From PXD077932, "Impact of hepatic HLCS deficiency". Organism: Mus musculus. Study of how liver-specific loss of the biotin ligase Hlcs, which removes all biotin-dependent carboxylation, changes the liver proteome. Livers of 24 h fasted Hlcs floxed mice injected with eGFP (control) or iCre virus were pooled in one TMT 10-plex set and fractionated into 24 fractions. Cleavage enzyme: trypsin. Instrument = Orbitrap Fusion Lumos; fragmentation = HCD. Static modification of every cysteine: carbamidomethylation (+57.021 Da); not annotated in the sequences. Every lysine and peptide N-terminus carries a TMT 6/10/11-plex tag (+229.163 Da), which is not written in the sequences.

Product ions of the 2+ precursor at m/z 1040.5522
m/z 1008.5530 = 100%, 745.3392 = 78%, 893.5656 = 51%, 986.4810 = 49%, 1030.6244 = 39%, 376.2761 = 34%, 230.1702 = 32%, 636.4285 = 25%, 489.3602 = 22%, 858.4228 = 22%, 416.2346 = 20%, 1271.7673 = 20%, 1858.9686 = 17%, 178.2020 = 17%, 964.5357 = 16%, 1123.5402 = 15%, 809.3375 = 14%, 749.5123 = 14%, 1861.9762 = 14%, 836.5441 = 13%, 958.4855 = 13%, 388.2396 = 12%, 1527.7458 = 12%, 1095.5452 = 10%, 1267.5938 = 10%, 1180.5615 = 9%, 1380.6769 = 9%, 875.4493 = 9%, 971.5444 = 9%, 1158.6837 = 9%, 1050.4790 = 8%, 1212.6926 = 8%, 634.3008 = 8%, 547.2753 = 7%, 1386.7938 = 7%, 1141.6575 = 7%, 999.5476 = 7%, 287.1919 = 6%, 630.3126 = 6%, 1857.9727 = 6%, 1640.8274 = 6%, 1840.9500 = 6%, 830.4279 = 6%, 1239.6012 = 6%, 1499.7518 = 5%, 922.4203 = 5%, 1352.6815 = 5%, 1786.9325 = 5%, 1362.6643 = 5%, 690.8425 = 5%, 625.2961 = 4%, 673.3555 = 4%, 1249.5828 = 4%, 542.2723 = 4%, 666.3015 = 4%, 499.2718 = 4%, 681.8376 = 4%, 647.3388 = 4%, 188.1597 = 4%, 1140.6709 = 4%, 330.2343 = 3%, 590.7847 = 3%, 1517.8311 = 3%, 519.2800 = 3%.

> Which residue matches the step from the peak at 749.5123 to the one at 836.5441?
The gap is 87.0318, which matches serine (S), residue mass 87.0320.

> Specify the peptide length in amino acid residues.
14 amino acid residues.

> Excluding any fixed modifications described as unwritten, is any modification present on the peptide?
Yes, this peptide has oxidation on M4.

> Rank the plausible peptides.
GEMM[Oxidation]DLQHGSLFLK, 0.90; or GEM[Oxidation]MDLQHGSLFLK, 0.10

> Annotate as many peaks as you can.
tag ion = 230.1702; b1 = 287.1919; y1 = 376.2761; a2 = 388.2396; b2 = 416.2346; y2 = 489.3602; a3 = 519.2800; b3 = 547.2753; b4-CH4SO = 630.3126; y3 = 636.4285; b10²⁺ = 666.3015; b5-CH4SO = 745.3392; y4 = 749.5123; b5 = 809.3375; y5 = 836.5441; b6-CH4SO = 858.4228; y6 = 893.5656; b6 = 922.4203; b7-CH4SO = 986.4810; parent-CH4SO²⁺ = 1008.5530; y7 = 1030.6244; b7 = 1050.4790; b8-CH4SO = 1123.5402; y8-H2O = 1140.6709; y8-NH3 = 1141.6575; y8 = 1158.6837; b9-CH4SO = 1180.5615; b10-CH4SO = 1267.5938; y9 = 1271.7673; b11-CH4SO = 1380.6769; y10 = 1386.7938; b12-CH4SO = 1527.7458; b13-CH4SO = 1640.8274

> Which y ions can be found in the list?
y1, y2, y3, y4, y5, y6, y7, y8, y9 and y10.